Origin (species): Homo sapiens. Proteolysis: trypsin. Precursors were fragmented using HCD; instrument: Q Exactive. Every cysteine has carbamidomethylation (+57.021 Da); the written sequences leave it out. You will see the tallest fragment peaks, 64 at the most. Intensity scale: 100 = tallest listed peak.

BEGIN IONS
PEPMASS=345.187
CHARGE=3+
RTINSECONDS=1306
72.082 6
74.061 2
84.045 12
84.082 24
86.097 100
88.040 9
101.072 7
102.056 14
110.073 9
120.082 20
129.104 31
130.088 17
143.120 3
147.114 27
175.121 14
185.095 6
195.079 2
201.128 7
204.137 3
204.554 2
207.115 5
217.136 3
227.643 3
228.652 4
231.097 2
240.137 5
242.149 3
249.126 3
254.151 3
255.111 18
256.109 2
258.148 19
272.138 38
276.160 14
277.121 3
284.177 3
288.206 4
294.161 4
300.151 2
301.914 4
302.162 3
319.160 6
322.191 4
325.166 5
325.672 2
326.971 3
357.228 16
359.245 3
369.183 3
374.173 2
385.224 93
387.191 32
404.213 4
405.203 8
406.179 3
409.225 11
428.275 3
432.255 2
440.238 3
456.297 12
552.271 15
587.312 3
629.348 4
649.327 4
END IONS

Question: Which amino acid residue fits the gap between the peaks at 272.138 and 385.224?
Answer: That is a gap of 113.086, so it matches leucine or isoleucine (L/I) (residue mass 113.084).

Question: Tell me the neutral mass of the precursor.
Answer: The calculation (m/z − 1.00728) × 3 returns 1032.539 Da.

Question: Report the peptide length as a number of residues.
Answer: 8 residues.

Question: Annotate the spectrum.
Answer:
86.10  imm L/I
385.22  b3
272.14  b2
387.19  y3-H2O
129.10  y1-H2O
147.11  y1
84.08  imm K-NH3
120.08  imm F
258.15  y2-H2O
255.11  b2-NH3
130.09  y1-NH3
357.23  a3
552.27  y4
276.16  y2
102.06  imm E
84.05  imm E-H2O
88.04  a1
405.20  y3
325.17  y5++
629.35  b5
649.33  y5
277.12  int FE
249.13  int FE-CO
74.06  y1++
374.17  int PFE

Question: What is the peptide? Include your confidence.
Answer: {"DRLPFEEK": 0.99}

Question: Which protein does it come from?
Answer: Supervillin (SVIL, O95425), residues 1033 to 1040.

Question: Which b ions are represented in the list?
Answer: b2, b3 and b5.

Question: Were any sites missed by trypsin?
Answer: Cleavage was missed after R2, for a total of 1.